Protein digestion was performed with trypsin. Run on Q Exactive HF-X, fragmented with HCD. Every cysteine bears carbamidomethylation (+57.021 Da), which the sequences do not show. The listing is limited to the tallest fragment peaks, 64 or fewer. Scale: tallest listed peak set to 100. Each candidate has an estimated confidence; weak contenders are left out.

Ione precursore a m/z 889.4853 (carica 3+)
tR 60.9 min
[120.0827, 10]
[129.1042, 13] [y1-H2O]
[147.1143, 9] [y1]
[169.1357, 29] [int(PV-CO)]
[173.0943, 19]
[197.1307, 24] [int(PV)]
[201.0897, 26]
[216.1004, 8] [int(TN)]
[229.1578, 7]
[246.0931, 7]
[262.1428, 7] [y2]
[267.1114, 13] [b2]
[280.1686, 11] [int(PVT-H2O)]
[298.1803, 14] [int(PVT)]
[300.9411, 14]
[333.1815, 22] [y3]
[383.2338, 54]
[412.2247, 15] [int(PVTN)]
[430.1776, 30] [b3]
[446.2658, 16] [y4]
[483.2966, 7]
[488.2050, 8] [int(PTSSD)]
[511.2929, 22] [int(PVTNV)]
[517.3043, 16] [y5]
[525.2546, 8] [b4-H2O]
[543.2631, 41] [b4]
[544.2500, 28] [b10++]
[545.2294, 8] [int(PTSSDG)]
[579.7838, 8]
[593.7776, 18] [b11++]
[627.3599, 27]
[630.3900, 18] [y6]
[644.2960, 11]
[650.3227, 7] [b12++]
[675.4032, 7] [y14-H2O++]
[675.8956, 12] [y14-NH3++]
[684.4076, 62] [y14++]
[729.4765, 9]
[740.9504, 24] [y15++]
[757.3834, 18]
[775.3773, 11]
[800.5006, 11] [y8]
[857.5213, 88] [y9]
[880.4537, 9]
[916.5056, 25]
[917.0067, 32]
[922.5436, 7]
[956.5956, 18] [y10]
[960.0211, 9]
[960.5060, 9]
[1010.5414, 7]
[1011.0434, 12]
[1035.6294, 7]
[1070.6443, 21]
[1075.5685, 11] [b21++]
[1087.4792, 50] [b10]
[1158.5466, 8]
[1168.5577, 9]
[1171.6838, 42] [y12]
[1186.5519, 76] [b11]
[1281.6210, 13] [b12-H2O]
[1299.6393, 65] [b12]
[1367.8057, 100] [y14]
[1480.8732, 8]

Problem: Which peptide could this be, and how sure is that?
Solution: EHYLPTSSDGVLPVTNVGAVLAIADK
How sure: almost certain, 99%
Alternative assignments: nothing close

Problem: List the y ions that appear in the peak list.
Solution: y1, y2, y3, y4, y5, y6, y8, y9, y10, y12, y14 and y15.